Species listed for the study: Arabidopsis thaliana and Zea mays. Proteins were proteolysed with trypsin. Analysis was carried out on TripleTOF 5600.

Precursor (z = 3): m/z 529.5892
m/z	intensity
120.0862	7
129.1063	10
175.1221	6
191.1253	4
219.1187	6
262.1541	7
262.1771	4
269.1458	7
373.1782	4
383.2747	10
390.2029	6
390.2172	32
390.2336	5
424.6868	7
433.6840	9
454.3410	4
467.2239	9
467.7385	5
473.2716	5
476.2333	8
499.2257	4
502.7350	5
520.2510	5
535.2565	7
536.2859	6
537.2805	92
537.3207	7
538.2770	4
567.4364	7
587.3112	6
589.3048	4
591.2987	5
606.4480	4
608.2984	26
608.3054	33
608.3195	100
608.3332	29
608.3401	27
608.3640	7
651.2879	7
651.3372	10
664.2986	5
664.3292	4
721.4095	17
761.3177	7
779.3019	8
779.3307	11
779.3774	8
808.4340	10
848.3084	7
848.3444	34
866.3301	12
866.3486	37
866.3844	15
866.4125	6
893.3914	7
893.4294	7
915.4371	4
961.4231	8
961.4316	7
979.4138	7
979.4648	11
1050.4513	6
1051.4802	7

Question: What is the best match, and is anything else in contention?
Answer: SGKFDEDSLAFQSR [99%]

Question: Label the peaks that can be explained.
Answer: 608.32 (y5); 537.28 (y4); 866.35 (b8); 848.34 (b8-H2O); 721.41 (y6); 979.46 (b9); 779.33 (b7); 808.43 (y7); 433.68 (b8²⁺); 961.42 (b9-H2O); 761.32 (b7-H2O); 262.15 (y2); 269.15 (y4²⁺); 424.69 (b8-H2O²⁺); 535.26 (b5); 175.12 (y1); 219.12 (int AF); 1050.45 (b10); 390.20 (y3); 591.30 (y5-NH3); 520.25 (y4-NH3); 664.30 (b6); 373.18 (y3-NH3); 538.28 (y4 isotope)